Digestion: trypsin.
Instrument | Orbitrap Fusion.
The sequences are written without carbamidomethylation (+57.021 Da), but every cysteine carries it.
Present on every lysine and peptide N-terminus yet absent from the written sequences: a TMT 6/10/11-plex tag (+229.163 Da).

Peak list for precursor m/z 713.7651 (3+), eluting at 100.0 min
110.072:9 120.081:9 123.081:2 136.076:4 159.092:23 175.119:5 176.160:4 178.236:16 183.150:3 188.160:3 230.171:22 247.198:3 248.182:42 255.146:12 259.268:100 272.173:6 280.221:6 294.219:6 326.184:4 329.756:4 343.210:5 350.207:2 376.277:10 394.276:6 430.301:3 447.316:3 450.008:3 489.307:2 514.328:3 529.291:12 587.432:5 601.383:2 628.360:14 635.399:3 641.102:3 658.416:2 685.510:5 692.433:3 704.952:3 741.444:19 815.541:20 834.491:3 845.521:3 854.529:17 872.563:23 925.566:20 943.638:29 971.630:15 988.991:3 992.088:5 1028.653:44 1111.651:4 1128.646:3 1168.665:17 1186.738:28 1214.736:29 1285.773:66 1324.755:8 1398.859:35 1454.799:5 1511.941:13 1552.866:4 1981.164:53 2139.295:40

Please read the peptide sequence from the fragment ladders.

A neutral mass of 2138.273 Da follows from the precursor at m/z 713.7651 with charge 3+.

y series from the C-terminal end, starting value H2O + H+ (19.018):
y1 175.119: +156.101 = R
y2 272.173: +97.054 = P
y3 343.210: +71.037 = A
y4 529.291: +186.081 = W
y5 628.360: +99.069 = V
y6 741.444: +113.084 = L/I
y7 854.529: +113.085 = L/I
y8 925.566: +71.037 = A
y9 1111.651: +186.085 = W
y10 1168.665: +57.014 = G
y(n) 1324.755: +156.090 = tentatively R, or G + V, order unknown
y(n) 1552.866: +228.111 = tentatively D + L/I, or E + V, or M + P, order unknown
What is left from the last y ion to MH+: 586.41 = K(+229.16) with the terminal +229.16

From the N-terminus, the b series, with one proton (1.007) as its origin:
b1 587.432: +586.425 = K(+229.16) with the terminal +229.16
b3 815.541: +228.109 = tentatively D + L/I, or E + V, or M + P, order unknown
b4 872.563: +57.022 = G
b5 971.630: +99.067 = V
b6 1028.653: +57.023 = G
b7 1214.736: +186.083 = W
b8 1285.773: +71.037 = A
b9 1398.859: +113.086 = L/I
b10 1511.941: +113.082 = L/I

Result: K(228.109 Da)GVGWALLVWAPR, incomplete where a mass is shown. L is written for L/I.

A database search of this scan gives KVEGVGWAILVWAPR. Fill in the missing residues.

VE weighs 228.111, for the gap of 228.109.
The peptide's calculated mass is 2138.277 Da.

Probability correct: 99%
Marked peaks: 159.092 Imm-W, 175.119 y1, 230.171 intact tag, 255.146 y2-NH3, 272.173 y2, 294.219 b1++, 326.184 y3-NH3, 343.210 y3, 529.291 y4, 587.432 b1, 628.360 y5, 741.444 y6, 815.541 b3, 854.529 y7, 872.563 b4, 925.566 y8, 943.638 a5, 971.630 b5, 1028.653 b6, 1111.651 y9, 1168.665 y10, 1186.738 a7, 1214.736 b7, 1285.773 b8, 1324.755 y12, 1398.859 b9, 1511.941 b10, 1552.866 y14, 2139.295 prec